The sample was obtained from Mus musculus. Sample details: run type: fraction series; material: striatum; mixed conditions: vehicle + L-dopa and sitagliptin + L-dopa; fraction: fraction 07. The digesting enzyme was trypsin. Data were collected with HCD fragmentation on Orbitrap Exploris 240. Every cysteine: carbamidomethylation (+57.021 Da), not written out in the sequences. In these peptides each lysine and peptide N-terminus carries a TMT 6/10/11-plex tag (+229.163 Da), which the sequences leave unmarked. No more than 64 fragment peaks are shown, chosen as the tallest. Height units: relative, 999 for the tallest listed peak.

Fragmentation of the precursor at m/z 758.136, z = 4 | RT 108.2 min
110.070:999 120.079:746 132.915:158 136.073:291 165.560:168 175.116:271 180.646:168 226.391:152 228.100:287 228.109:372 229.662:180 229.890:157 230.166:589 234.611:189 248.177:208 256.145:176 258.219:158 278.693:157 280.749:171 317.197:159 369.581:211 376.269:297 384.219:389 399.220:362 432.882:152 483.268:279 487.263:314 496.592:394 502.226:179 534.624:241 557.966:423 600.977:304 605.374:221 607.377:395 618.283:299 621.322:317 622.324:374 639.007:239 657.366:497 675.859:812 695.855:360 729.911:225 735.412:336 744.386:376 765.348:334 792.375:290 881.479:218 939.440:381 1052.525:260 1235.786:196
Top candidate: SADDFIDKHIAELIFYM[Oxidation]EELR
Confidence: very likely, 90%
Alternatives: none in contention
Modified residues: oxidation on M17; Calculated mass: 3028.5622 Da; Explained intensity: 46%; Cleavages seen: 9 of 20; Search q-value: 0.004
Peak annotations:
110.070: immonium H
675.859: b8^2
120.079: immonium F
230.166: whole tag
557.966: b11^3
496.592: b9^3
939.440: y7-CH4SO
744.386: b9^2
765.348: b5
600.977: b12^3
618.283: b4
136.073: immonium Y
792.375: y6-CH4SO
175.116: y1
1052.525: y8-CH4SO
502.226: y7^2
317.197: b1